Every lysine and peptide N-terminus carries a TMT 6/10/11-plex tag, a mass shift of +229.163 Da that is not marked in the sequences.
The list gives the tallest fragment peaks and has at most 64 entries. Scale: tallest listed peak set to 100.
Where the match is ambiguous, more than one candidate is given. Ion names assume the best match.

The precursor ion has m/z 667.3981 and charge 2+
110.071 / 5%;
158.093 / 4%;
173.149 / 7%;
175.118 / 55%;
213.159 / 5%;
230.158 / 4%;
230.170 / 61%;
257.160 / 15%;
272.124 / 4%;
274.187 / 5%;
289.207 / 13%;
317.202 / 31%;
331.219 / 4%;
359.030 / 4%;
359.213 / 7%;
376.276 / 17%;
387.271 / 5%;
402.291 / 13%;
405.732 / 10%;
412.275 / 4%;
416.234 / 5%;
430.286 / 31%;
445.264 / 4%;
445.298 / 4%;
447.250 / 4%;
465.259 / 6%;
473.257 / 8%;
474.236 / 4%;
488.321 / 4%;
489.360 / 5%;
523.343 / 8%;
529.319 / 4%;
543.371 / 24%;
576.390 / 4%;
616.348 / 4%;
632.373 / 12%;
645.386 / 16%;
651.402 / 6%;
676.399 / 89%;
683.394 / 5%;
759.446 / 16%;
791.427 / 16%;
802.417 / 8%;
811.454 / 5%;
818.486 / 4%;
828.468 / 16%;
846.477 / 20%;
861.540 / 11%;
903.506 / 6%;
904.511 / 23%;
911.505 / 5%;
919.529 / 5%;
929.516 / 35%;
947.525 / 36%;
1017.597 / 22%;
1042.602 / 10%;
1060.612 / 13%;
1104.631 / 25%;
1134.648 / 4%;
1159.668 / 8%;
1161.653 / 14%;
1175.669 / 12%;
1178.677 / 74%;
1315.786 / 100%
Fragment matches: 175.118 y1 +R, 274.187 y2 +V, 387.271 y3 +I, 488.321 y4 +T, 676.399 y6 +TS, 791.427 y7 +D, 904.511 y8 +I, 1017.597 y9 +I, 317.202 b1 +S, 430.286 b2 +I, 543.371 b3 +I, 759.446 b5 +DT, 846.477 b6 +S, 947.525 b7 +T, 1060.612 b8 +I, 1159.668 b9 +V, 158.093 y1-NH3, 257.160 y2-NH3, 412.275 b2-H2O, 828.468 b6-H2O, 929.516 b7-H2O, 1042.602 b8-H2O, 289.207 a1, 402.291 a2, 818.486 a6, 919.529 a7, 213.159 int IV, 230.170 intact tag
Proposed peptides:
1) SIIDTSTIVR	confident, 99%
Molecular formula: C55[13C]4H105N14[15N]O19 | Calculated monoisotopic mass: 1332.7816 Da | Mass error: +0.1 ppm | Explained intensity: 58% | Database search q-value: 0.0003 | Protein: Striatin (STRN, A0A8C0MD77) | Organism: Canis lupus

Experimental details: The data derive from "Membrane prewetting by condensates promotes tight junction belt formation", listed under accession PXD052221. Sample: Canis lupus familiaris. Sample conditions: strain: MDCK-II. Cleavage enzyme: trypsin. The instrument in this experiment was Orbitrap Fusion Lumos.